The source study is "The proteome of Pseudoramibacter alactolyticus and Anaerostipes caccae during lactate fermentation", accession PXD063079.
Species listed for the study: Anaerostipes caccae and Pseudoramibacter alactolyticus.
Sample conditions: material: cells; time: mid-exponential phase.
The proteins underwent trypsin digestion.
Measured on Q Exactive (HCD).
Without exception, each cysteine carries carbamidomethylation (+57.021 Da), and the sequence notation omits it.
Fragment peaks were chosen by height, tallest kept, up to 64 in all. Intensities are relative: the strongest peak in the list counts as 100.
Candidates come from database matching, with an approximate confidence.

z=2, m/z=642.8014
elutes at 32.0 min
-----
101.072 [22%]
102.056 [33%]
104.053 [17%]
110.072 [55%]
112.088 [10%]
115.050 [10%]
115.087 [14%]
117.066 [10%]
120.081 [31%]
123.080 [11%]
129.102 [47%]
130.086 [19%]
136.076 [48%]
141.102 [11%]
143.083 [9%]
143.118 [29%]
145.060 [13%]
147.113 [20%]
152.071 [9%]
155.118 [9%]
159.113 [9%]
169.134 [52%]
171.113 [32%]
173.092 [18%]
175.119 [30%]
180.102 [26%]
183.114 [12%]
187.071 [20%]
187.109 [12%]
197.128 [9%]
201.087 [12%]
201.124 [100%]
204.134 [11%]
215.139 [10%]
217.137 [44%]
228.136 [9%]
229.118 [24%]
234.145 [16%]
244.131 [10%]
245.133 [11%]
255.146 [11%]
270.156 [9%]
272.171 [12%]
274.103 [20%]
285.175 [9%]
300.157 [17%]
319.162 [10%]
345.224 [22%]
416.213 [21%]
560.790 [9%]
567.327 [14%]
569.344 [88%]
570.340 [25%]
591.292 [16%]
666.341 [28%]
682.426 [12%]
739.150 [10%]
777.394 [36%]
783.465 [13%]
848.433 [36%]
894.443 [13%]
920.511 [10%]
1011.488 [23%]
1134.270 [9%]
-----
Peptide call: SGEYASVMDGLR
P(correct): 0.99
Also possible: -
Mods: none | Chemical formula: C53H85N15O20S | Intensity explained: 23% | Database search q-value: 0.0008 | Protein: Glucose-1-phosphate adenylyltransferase, GlgD subunit (glgD, B0M9V9) | Observed mass: 1283.588 Da | Residues whose order the peaks leave open: S1-G2, S6-V7, M8-D9, G10-L11
Fragment ions:
102.06 E immonium
104.05 M immonium
112.09 R-NH3 immonium
117.07 a2
136.08 Y immonium
145.06 b2
175.12 y1
274.10 b3
345.22 y3
591.29 y5
777.39 y7
848.43 y8
1011.49 y9